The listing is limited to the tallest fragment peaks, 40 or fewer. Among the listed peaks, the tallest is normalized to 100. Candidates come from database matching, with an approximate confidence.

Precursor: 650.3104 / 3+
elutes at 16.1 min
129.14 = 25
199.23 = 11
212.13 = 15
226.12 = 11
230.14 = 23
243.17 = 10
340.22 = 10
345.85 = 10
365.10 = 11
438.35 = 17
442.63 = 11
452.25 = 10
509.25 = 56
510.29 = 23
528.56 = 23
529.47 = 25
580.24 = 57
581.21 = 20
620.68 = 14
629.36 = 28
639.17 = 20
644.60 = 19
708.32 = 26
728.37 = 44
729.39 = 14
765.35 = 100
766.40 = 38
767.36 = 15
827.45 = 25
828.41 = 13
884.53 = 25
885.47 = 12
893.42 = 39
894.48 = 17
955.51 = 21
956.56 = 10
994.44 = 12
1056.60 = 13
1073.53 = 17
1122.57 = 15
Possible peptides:
#1 DGNKVDVVGATQGQAGSCSR (99%)
Formula: C76H129N27O31S
Theoretical neutral mass: 1947.9069 Da
Precursor mass error: +1.3 ppm
Protein match: Eukaryotic translation initiation factor 4B (Eif4b, Q8BGD9)
Protein positions: 526-545
Species: Mus musculus
Measured neutral mass: 1947.909 Da
Order not shown by the fragments: D1-D6, C18-R20
Ions assigned:
129.14 = 25 (?)
199.23 = 11 (?)
212.13 = 15 (?)
226.12 = 11 (?)
230.14 = 23 (?)
243.17 = 10 (?)
340.22 = 10 (?)
345.85 = 10 (?)
365.10 = 11 (y3)
438.35 = 17 (?)
442.63 = 11 (?)
452.25 = 10 (y4)
509.25 = 56 (y5)
510.29 = 23 (y5 13C)
528.56 = 23 (?)
529.47 = 25 (?)
580.24 = 57 (y6)
581.21 = 20 (y6 13C)
620.68 = 14 (?)
629.36 = 28 (b6)
639.17 = 20 (?)
644.60 = 19 (precursor-H2O+++)
708.32 = 26 (y7)
728.37 = 44 (b7)
729.39 = 14 (b7 13C)
765.35 = 100 (y8)
766.40 = 38 (y8 13C)
767.36 = 15 (?)
827.45 = 25 (b8)
828.41 = 13 (b8 13C)
884.53 = 25 (b9)
885.47 = 12 (b9 13C)
893.42 = 39 (y9)
894.48 = 17 (y9 13C)
955.51 = 21 (b10)
956.56 = 10 (b10 13C)
994.44 = 12 (y10)
1056.60 = 13 (b11)
1073.53 = 17 (?)
1122.57 = 15 (y12)

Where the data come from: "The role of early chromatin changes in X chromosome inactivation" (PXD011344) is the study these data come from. The material is from Mus musculus. Recorded for this sample: strain: TX1072 female embryonic stem cell line or derived clone; material: embryonic stem cell nuclear extract; extract: anti-FLAG immunoprecipitation, on-bead digest. Proteolytic enzyme: trypsin. Instrument: Orbitrap Fusion, HCD. Low-resolution MS/MS; allow 0.5 m/z on fragment masses.